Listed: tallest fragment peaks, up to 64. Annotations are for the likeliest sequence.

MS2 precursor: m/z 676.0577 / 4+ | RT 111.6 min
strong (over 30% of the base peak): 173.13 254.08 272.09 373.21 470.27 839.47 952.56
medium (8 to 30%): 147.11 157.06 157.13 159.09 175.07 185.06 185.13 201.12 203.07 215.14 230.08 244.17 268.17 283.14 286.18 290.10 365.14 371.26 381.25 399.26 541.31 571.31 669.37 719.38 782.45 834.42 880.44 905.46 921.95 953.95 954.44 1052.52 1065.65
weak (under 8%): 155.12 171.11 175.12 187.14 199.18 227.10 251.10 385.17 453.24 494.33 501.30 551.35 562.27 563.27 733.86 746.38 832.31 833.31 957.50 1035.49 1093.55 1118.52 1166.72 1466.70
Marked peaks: 147.11 y1; 373.21 y3; 501.30 y4; 719.38 y6; 905.46 y7; 1052.52 y8; 733.86 y12++; 880.44 y15++; 953.95 y16++; 1035.49 y17++; 203.07 b2; 290.10 b3; 921.95 y16-CH4SO++; 185.06 b2-H2O; 272.09 b3-H2O; 385.17 b4-H2O; 175.07 a2; 230.08 internal GGD; 562.27 internal PM(+15.99)GLF; 159.09 immonium W
Assignment: DSSLGGDYM(+15.99)GVHPM(+15.99)GLFWSMKPEK
Confidence in the match: 99%
PTMs: oxidation on M9 and oxidation on M14 | Molecular formula: C119H177N29O37S3 | Calculated monoisotopic mass: 2700.2022 Da | Error: -0.2 ppm | Matched intensity: 33% | Backbone bonds with an ion: 12 of 23 | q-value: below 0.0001 | From protein: Bile acid-CoA:amino acid N-acyltransferase (Baat, Q63276)
Another precursor seems to contribute: LATLLGLQAPPTR, charge 2, m/z 675.91; its peaks: 175.12 y1; 185.13 b2; 286.18 b3; 399.26 b4; 470.27 y4; 541.31 y5; 669.37 y6; 782.45 y7; 839.47 y8; 952.56 y9

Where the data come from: Biological source: Rattus norvegicus. Experimental condition: strain: Sprague-Dawley; material: liver; treatment: none (standard diet alone); dose: 0 mg/kg body weight; medium: standard diet; time: 12 weeks. Proteins were subjected to digestion with trypsin. Precursors were fragmented using HCD; instrument: Q Exactive.